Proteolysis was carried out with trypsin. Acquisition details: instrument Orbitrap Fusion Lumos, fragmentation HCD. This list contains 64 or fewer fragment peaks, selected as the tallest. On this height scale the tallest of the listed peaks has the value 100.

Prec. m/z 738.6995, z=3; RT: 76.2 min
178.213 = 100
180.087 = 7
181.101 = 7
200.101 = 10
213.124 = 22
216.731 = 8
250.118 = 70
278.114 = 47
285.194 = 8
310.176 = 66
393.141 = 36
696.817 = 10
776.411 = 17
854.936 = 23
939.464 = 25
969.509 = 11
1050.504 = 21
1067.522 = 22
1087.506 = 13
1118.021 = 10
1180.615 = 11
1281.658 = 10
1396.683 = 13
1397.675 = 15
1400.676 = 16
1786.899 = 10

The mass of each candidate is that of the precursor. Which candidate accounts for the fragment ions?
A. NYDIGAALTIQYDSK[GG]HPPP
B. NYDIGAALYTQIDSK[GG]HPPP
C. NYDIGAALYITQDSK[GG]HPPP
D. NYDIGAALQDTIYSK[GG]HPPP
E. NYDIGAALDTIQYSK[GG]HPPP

Select E (NYDIGAALDTIQYSK[GG]HPPP).

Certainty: 99%
Marked peaks:
mz,ion
213.124,y2
310.176,y3
776.411,y6
939.464,y7
1067.522,y8
1180.615,y9
1281.658,y10
1396.683,y11
854.936,y15++
278.114,b2
393.141,b3
250.118,a2
1397.675,y11 M+1